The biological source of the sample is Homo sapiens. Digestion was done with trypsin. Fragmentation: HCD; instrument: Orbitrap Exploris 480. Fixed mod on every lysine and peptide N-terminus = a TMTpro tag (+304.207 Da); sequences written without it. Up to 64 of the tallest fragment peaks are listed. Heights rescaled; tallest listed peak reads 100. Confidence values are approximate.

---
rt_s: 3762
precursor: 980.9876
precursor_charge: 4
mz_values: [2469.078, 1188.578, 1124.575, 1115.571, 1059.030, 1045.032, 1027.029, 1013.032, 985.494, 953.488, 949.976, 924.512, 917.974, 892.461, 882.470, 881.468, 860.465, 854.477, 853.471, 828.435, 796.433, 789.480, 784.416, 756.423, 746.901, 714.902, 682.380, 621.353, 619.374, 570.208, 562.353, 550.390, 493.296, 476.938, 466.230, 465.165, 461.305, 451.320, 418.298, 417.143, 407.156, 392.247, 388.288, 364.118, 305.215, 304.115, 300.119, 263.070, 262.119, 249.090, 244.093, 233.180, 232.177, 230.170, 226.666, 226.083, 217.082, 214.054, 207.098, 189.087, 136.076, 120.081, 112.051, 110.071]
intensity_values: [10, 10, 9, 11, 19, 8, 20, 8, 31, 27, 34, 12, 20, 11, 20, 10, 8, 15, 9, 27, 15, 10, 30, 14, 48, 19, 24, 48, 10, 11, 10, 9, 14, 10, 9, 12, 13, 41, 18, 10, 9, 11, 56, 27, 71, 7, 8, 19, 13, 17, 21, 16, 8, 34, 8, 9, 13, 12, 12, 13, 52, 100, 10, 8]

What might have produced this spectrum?
STQYM(+15.99)KEYQDAFLFNELKGETM(+15.99)DTS
Conf.: 99%
Other possibilities: none

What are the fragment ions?
immonium F: 120.08
cleaved tag: 305.22
immonium Y: 136.08
b7^2+: 746.90
b3: 621.35
b10^2+: 949.98
b11^2+: 985.49
b4: 784.42
internal TM(+15.99)D: 364.12
b8^2+: 828.44
b6^2+: 682.38
internal QD: 244.09
b12^2+: 1059.03
internal M(+15.99)D: 263.07
internal TM(+15.99): 249.09
a4: 756.42
b2: 493.30
internal DT: 217.08
internal FN: 262.12
y2-H2O: 189.09
y2: 207.10
internal TM(+15.99)DT: 465.17
y5: 570.21
b1: 392.25
b13^2+: 1115.57
b9^2+: 892.46
y8: 1188.58
internal NELK: 789.48
internal KGE: 619.37
internal KE: 562.35
internal KEYQ: 853.47
internal YQD: 407.16
y8-CH4SO: 1124.58
y3-H2O: 304.12

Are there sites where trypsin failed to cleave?
Yes, 2: after K6 and K18.